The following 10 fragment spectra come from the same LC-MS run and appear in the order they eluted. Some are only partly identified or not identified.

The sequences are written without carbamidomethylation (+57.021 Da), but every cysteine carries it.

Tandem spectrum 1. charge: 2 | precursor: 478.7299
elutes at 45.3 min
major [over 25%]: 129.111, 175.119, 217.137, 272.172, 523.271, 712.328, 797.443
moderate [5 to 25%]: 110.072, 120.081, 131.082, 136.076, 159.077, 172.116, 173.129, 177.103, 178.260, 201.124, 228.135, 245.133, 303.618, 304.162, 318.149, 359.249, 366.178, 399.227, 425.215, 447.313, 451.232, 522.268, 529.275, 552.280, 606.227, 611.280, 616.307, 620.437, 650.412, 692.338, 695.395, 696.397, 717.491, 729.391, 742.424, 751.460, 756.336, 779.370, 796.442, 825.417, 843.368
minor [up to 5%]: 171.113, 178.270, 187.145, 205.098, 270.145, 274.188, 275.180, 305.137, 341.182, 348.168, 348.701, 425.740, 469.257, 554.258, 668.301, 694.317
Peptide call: ISGM[Oxidation]FTER, 90%
Marked peaks: 175.12 [y1]; 304.16 [y2]; 552.28 [y4]; 756.34 [y6]; 843.37 [y7]; 201.12 [b2]; 692.34 [y6-CH4SO]; 779.37 [y7-CH4SO]; 341.18 [b4-CH4SO]; 173.13 [a2]; 120.08 [Imm-F]

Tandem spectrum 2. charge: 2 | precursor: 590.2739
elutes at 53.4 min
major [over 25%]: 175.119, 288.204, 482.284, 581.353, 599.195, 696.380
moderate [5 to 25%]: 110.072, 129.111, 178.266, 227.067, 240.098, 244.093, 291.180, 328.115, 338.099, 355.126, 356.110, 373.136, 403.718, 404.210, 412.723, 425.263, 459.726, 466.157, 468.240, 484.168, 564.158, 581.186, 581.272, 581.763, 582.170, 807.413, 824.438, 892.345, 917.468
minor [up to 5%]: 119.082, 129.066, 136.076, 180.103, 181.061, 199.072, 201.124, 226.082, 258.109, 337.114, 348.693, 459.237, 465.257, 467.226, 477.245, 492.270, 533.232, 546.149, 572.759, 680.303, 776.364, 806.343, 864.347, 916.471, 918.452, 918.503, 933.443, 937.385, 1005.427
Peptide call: [Gln->pyro-Glu]-QDEQDVGHIR, 99%
Marked peaks: 175.12 [y1]; 288.20 [y2]; 425.26 [y3]; 482.28 [y4]; 581.35 [y5]; 291.18 [y5(2+)]; 696.38 [y6]; 348.69 [y6(2+)]; 824.44 [y7]; 412.72 [y7(2+)]; 477.25 [y8(2+)]; 227.07 [b2]; 356.11 [b3]; 484.17 [b4]; 599.20 [b5]; 892.35 [b8]; 1005.43 [b9]; 465.26 [y4-NH3]; 807.41 [y7-NH3]; 403.72 [y7-H2O(2+)]; 404.21 [y7-NH3(2+)]; 468.24 [y8-H2O(2+)]; 338.10 [b3-H2O]; 466.16 [b4-H2O]; 581.19 [b5-H2O]; 582.17 [b5-NH3]; 199.07 [a2]; 328.12 [a3]; 864.35 [a8]; 581.27 [precursor-H2O(2+)]; 581.76 [precursor-NH3(2+)]; 240.10 [internal EQ-H2O]; 244.09 [internal QD]; 258.11 [internal EQ]; 355.13 [internal DEQ-H2O]; 373.14 [internal DEQ]; 110.07 [Imm-H]

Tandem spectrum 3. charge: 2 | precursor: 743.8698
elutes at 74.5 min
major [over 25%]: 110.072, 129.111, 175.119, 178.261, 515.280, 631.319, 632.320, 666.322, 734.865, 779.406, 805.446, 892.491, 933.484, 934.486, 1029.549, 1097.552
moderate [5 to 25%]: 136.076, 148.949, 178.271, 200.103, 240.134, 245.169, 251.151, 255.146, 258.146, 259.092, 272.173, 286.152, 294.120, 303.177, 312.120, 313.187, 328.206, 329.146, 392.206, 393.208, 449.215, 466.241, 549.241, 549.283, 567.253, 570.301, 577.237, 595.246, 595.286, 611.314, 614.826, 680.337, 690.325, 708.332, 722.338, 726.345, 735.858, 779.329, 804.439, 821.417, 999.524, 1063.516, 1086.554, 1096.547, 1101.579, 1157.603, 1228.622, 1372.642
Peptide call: EEAQHLLAEYQR, 99%
Marked peaks: 175.12 [y1]; 303.18 [y2]; 466.24 [y3]; 595.29 [y4]; 666.32 [y5]; 779.41 [y6]; 892.49 [y7]; 1029.55 [y8]; 515.28 [y8(2+)]; 1157.60 [y9]; 614.83 [y10(2+)]; 259.09 [b2]; 595.25 [b5]; 708.33 [b6]; 821.42 [b7]; 286.15 [y2-NH3]; 449.22 [y3-NH3]; 570.30 [y9-H2O(2+)]; 312.12 [b3-H2O]; 577.24 [b5-H2O]; 690.33 [b6-H2O]; 567.25 [a5]; 680.34 [a6]; 734.87 [precursor-H2O(2+)]; 200.10 [internal AQ]; 251.15 [internal HL]; 329.15 [internal EAQ]; 110.07 [Imm-H]; 136.08 [Imm-Y]

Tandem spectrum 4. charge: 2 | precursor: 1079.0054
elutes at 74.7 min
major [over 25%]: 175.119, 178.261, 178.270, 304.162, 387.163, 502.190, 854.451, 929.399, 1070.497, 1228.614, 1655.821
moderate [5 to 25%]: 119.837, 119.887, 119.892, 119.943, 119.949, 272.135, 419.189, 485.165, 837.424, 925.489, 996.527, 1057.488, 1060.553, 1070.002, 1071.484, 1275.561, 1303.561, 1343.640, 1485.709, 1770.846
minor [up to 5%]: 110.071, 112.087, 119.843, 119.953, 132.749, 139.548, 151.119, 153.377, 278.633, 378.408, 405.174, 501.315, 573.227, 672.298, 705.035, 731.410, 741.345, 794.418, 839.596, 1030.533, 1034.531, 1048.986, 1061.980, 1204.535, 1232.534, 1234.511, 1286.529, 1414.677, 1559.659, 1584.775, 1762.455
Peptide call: RDDDAVAADMTAAPPAASQQR, 99%
Marked peaks: 175.12 [y1]; 854.45 [y8]; 925.49 [y9]; 996.53 [y10]; 1228.61 [y12]; 1343.64 [y13]; 1414.68 [y14]; 1485.71 [y15]; 1584.78 [y16]; 1655.82 [y17]; 1770.85 [y18]; 272.14 [b2]; 387.16 [b3]; 502.19 [b4]; 573.23 [b5]; 672.30 [b6]; 929.40 [b9]; 1232.53 [b12]; 1303.56 [b13]; 837.42 [y8-NH3]; 485.17 [b4-NH3]; 1286.53 [b13-NH3]; 1204.54 [a12]; 1275.56 [a13]; 1070.00 [precursor-H2O(2+)]; 1070.50 [precursor-NH3(2+)]; 112.09 [Imm-R-NH3]

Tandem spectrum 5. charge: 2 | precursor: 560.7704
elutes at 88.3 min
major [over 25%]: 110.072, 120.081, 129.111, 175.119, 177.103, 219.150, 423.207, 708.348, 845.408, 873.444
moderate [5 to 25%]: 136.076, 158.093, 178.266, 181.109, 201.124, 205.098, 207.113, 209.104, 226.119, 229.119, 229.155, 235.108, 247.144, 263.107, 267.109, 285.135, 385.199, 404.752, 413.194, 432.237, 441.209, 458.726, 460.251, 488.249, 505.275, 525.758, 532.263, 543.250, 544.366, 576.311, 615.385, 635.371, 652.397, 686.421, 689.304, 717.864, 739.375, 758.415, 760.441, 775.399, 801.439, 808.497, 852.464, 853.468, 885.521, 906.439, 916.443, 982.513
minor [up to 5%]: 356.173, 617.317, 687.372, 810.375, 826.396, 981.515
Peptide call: GFAHFEAWR, 99%
Marked peaks: 175.12 [y1]; 432.24 [y3]; 708.35 [y5]; 845.41 [y6]; 423.21 [y6(2+)]; 916.44 [y7]; 458.73 [y7(2+)]; 532.26 [y8(2+)]; 205.10 [b2]; 413.19 [b4]; 689.30 [b6]; 158.09 [y1-NH3]; 177.10 [a2]; 385.20 [a4]; 181.11 [internal AH-CO]; 209.10 [internal AH]; 285.14 [internal HF]; 356.17 [internal FAH]; 110.07 [Imm-H]; 120.08 [Imm-F]

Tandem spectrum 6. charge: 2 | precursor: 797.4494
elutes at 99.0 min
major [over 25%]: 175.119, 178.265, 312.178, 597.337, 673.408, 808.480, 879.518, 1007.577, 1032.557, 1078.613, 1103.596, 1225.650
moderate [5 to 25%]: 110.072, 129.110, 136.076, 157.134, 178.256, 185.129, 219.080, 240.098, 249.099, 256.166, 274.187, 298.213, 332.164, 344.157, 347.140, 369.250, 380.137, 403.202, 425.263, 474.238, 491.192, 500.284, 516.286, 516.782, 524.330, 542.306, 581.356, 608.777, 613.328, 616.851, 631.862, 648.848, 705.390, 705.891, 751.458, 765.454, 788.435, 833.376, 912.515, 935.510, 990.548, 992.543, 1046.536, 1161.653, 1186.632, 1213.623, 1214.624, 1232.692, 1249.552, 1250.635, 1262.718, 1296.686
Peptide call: LAIAM[Oxidation]AQAGGLGVIHR, 99%
Marked peaks: 175.12 [y1]; 312.18 [y2]; 425.26 [y3]; 524.33 [y4]; 581.36 [y5]; 751.46 [y7]; 808.48 [y8]; 879.52 [y9]; 1007.58 [y10]; 1078.61 [y11]; 1225.65 [y12]; 613.33 [y12(2+)]; 1296.69 [y13]; 648.85 [y13(2+)]; 705.39 [y14(2+)]; 185.13 [b2]; 298.21 [b3]; 369.25 [b4]; 516.29 [b5]; 990.55 [y10-NH3]; 1161.65 [y12-CH4SO]; 1232.69 [y13-CH4SO]; 616.85 [y13-CH4SO(2+)]; 157.13 [a2]; 765.45 [precursor-CH4SO(2+)]; 219.08 [internal AM[Oxidation]]; 256.17 [internal AIA]; 332.16 [internal IAM[Oxidation]]; 347.14 [internal M[Oxidation]AQ]; 403.20 [internal AIAM[Oxidation]]; 110.07 [Imm-H]; 705.89 [y14(2+)+i]

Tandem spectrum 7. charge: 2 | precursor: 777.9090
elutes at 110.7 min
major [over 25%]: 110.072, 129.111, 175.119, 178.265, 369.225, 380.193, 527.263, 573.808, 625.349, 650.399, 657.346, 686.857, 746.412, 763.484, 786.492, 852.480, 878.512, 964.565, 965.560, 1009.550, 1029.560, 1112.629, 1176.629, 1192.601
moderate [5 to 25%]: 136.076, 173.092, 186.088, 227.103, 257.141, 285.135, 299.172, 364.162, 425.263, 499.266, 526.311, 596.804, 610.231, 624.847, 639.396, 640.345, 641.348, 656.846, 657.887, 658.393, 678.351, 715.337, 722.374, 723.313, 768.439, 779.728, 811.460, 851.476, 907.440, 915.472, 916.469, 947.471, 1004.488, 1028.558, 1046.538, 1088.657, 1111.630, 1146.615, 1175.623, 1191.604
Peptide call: LEHFIM[Oxidation]ELTHLR, 99%
Marked peaks: 175.12 [y1]; 425.26 [y3]; 526.31 [y4]; 639.40 [y5]; 768.44 [y6]; 915.47 [y7]; 1028.56 [y8]; 1175.62 [y9]; 656.85 [y10(2+)]; 380.19 [b3]; 527.26 [b4]; 640.35 [b5]; 851.48 [y7-CH4SO]; 964.57 [y8-CH4SO]; 1111.63 [y9-CH4SO]; 624.85 [y10-CH4SO(2+)]; 499.27 [a4]; 110.07 [Imm-H]

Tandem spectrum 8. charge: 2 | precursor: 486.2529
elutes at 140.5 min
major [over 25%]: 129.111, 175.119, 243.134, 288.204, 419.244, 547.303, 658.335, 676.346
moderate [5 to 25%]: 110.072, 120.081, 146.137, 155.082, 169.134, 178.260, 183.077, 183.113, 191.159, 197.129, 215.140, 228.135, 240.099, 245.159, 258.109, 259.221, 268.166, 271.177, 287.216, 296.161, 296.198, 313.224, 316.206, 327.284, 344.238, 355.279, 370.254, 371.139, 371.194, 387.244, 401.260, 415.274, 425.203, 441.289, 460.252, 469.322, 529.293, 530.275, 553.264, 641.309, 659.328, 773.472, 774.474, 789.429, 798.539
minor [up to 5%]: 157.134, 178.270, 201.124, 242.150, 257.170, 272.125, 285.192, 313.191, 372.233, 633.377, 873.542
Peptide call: [Gln->pyro-Glu]-QALEQMLR, 99%
Marked peaks: 175.12 [y1]; 288.20 [y2]; 419.24 [y3]; 547.30 [y4]; 676.35 [y5]; 789.43 [y6]; 183.08 [b2]; 296.16 [b3]; 425.20 [b4]; 553.26 [b5]; 271.18 [y2-NH3]; 529.29 [y4-H2O]; 530.28 [y4-NH3]; 658.34 [y5-H2O]; 155.08 [a2]; 268.17 [a3]; 215.14 [internal LE-CO]; 240.10 [internal EQ-H2O]; 243.13 [internal LE]; 258.11 [internal EQ]; 371.19 [internal LEQ]

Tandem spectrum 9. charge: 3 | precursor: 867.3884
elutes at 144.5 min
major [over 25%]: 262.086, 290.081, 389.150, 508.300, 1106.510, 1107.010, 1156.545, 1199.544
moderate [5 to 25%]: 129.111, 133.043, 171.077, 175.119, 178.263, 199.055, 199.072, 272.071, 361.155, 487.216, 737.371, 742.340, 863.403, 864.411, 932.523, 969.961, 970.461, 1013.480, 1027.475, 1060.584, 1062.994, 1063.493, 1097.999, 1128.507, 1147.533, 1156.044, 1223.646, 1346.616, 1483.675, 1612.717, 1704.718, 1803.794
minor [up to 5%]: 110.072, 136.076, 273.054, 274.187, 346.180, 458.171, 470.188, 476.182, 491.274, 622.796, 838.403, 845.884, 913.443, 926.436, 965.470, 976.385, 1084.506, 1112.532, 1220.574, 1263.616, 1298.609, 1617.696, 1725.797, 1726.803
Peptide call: CEVSADNVLEHFADFENDPHVR, 99%
Marked peaks: 175.12 [y1]; 274.19 [y2]; 508.30 [y4]; 737.37 [y6]; 1013.48 [y8]; 1128.51 [y9]; 1199.54 [y10]; 1346.62 [y11]; 1483.68 [y12]; 742.34 [y12(2+)]; 1612.72 [y13]; 1725.80 [y14]; 863.40 [y14(2+)]; 969.96 [y16(2+)]; 1027.48 [y17(2+)]; 1062.99 [y18(2+)]; 1106.51 [y19(2+)]; 1156.04 [y20(2+)]; 1220.57 [y21(2+)]; 290.08 [b2]; 389.15 [b3]; 476.18 [b4]; 491.27 [y4-NH3]; 1098.00 [y19-NH3(2+)]; 1147.53 [y20-NH3(2+)]; 272.07 [b2-H2O]; 458.17 [b4-H2O]; 133.04 [a1]; 262.09 [a2]; 361.16 [a3]; 110.07 [Imm-H]; 970.46 [y16(2+)+i]; 1063.49 [y18(2+)+i]; 1107.01 [y19(2+)+i]; 1156.55 [y20(2+)+i]; 1726.80 [y14+i]

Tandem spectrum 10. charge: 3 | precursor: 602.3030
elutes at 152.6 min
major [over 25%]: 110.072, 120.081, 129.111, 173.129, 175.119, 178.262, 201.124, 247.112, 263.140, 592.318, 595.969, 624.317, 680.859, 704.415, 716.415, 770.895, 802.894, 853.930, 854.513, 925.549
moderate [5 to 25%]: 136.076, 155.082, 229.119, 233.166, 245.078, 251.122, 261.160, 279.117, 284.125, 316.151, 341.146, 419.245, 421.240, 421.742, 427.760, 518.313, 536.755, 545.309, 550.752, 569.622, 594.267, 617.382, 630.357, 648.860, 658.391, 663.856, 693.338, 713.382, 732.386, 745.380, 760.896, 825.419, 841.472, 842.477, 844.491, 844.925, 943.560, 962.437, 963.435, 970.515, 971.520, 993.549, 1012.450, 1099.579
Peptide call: SLDEIAEDM[Oxidation]LRPMLR, 75%; else SLDEIAEDMLRPM[Oxidation]LR, 10%
These differ only in where the modification sits.
Marked peaks (first sequence): 175.12 [y1]; 419.25 [y3]; 624.32 [y10(2+)]; 680.86 [y11(2+)]; 745.38 [y12(2+)]; 802.89 [y13(2+)]; 201.12 [b2]; 316.15 [b3]; 592.32 [y10-CH4SO(2+)]; 648.86 [y11-CH4SO(2+)]; 713.38 [y12-CH4SO(2+)]; 770.90 [y13-CH4SO(2+)]; 173.13 [a2]

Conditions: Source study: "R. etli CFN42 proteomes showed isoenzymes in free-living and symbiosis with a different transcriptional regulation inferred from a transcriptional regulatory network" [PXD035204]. The sample derives from Rhizobium etli CFN 42. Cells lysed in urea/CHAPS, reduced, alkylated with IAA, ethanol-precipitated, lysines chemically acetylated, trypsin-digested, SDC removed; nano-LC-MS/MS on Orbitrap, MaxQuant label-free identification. Experimental condition: strain: CFN42; material: free-living cells; setting: free-living culture; time: 6 h growth; medium: minimal medium with ammonium chloride and succinate. Digestion enzyme: trypsin. How were the spectra acquired? On LTQ, using HCD.